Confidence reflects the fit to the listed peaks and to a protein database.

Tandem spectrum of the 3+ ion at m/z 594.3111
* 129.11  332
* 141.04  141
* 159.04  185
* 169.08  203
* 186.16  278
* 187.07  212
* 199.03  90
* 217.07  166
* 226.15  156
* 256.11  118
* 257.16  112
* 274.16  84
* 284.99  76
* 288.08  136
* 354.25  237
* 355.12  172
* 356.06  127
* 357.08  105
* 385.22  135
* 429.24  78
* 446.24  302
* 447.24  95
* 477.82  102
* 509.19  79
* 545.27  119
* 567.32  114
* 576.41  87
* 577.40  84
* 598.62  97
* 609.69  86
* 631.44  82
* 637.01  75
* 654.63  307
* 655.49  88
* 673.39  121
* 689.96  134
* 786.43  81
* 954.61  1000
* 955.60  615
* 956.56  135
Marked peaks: 446.24: y(4) | 545.27: y(5) | 673.39: y(6) | 786.43: y(7) | 954.61: y(9) | 477.82: y(9)++ | 654.63: y(13)++ | 689.96: y(14)++ | 274.16: b(3) | 169.08: b(2)-H2O | 256.11: b(3)-H2O | 159.04: a(2) | 447.24: y(4) isotope | 955.60: y(9) isotope
Leading candidate: DASEAPAGKPALQVPSSR
Probability: 0.99
Modified residues: none
Calculated mass: 1779.9115 Da
Intensity explained: 50%
Bond coverage: 8 of 17
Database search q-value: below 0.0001
Protein match: WAS/WASL-interacting protein family member 2 (Wipf2, Q6PEV3)
Position in protein: 102-119
Measured neutral mass: 1779.911 Da

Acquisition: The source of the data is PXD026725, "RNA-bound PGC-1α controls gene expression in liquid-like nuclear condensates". The sample was prepared from Mus musculus. Cleavage enzyme: trypsin. Fragment masses are of low resolution, good to about 0.5 m/z.